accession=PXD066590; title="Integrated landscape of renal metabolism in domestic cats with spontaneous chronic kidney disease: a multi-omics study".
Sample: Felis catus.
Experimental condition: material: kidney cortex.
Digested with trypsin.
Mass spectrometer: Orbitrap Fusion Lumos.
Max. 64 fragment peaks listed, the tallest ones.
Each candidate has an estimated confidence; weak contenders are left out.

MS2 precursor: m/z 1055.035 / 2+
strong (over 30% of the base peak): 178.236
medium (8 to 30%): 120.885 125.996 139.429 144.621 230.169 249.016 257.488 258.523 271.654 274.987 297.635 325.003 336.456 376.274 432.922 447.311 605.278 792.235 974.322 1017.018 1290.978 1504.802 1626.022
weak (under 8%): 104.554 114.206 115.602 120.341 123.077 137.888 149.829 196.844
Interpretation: [TMT6plex]-MEDGVGC[Carbamidomethyl]LEIAEEAK[TMT6plex]
Match confidence: tentative
Peak annotations: 376.274 (y1), 447.311 (y2), 1504.802 (y12), 605.278 (b3), 230.169 (tag ion)